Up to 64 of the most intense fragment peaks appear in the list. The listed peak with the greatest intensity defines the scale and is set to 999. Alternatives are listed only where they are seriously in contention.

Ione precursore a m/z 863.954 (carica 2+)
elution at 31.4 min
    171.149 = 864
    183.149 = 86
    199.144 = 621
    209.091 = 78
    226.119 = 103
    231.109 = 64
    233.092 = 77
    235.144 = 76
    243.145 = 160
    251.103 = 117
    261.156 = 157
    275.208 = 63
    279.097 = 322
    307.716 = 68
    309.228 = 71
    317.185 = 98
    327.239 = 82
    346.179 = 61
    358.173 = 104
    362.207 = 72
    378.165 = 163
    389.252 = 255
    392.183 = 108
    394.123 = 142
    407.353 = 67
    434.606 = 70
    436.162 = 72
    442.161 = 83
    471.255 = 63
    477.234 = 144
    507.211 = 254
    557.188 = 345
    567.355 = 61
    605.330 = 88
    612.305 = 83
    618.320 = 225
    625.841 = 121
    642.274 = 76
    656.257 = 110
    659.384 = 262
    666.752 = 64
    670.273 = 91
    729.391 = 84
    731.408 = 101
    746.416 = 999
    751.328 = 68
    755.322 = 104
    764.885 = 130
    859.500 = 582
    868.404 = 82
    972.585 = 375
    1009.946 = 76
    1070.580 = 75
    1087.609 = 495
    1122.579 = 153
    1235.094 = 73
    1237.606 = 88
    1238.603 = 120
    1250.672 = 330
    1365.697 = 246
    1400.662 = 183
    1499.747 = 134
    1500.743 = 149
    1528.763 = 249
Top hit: no peptide assigned
Measured neutral mass: 1725.893 Da

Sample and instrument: Species: Flavobacterium johnsoniae UW101. The sample: strain: UW101; extract: SDS-PAGE gel bands, trypsin digest. The digest was prepared with trypsin. Acquired on Orbitrap Fusion Lumos.